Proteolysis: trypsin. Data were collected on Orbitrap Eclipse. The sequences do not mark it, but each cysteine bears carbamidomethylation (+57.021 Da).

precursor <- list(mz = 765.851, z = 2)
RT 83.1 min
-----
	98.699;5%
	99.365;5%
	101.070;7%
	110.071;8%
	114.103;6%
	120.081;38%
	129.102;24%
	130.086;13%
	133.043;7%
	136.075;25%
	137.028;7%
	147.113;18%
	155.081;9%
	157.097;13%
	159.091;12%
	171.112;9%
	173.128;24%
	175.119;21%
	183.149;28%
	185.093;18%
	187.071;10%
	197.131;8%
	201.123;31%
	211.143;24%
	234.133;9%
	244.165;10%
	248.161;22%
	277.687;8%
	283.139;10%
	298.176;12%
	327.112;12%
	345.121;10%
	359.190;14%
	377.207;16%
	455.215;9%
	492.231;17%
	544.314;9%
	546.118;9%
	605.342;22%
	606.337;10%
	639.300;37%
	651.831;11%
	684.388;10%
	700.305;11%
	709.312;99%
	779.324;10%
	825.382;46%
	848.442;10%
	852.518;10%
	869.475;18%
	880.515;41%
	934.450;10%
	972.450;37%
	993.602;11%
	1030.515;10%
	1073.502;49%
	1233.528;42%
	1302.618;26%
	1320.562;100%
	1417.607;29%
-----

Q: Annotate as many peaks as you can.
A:
120.081: immonium F
129.102: y1-H2O
130.086: y1-NH3
133.043: immonium C(cam)
147.113: y1
157.097: internal PS-CO
159.091: immonium W
183.149: a2
185.093: internal PS
211.143: b2
248.161: y2
298.176: b3
327.112: internal PSC-H2O
345.121: internal PSC
359.190: y3-H2O
377.207: y3
492.231: y4
639.300: y5
700.305: y11-H2O^2
709.312: y11^2
779.324: internal PSCTFW
825.382: y6
972.450: y7
1073.502: y8
1233.528: y9
1320.562: y10
1417.607: y11

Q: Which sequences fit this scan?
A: LPSCTFWFDETK
Assignment confidence: near certain
Close rivals: nothing close

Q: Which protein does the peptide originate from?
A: SWIRM domain-containing protein (TGME49_286920, S8FBF5), residues 268 to 279.